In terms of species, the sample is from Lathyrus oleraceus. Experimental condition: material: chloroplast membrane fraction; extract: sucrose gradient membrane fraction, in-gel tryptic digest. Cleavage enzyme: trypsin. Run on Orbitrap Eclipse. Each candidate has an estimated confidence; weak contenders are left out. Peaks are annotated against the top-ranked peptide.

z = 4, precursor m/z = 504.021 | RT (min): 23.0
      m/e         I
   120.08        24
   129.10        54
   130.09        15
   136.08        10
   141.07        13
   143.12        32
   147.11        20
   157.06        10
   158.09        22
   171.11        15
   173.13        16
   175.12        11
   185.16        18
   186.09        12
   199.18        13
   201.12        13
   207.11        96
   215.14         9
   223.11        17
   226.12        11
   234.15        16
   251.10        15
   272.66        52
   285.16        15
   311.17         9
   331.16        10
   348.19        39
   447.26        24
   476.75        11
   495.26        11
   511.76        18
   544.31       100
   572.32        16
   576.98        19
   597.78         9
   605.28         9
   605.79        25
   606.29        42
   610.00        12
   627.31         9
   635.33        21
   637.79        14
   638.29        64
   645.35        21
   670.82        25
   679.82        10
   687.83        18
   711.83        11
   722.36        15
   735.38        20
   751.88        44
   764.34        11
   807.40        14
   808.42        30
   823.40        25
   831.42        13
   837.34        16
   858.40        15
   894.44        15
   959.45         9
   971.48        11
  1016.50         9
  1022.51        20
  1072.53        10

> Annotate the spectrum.
544.31 → y5
129.10 → y1-18
272.66 → y5^2+
751.88 → y14^2+
348.19 → y3
808.42 → y15^2+
447.26 → y4
158.09 → a2
645.35 → y6
147.11 → y1
735.38 → b14^2+
576.98 → y16^3+
687.83 → y13^2+
234.15 → y2
130.09 → y1-17
285.16 → b3
831.42 → y8
186.09 → b2
610.00 → y17^3+
331.16 → y3-17
1016.50 → y10
311.17 → internal-PVN

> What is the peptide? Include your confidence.
NAVILKDDKGQGETPVNSK - almost certain, 99%

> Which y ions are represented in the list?
y1, y2, y3, y4, y5, y6, y8, y10, y13, y14, y15, y16 and y17.

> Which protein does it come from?
Translation initiation factor IF-2, chloroplastic (KIW84_010146, A0A9D4YJ53, Pisum sativum), residues 287 to 305.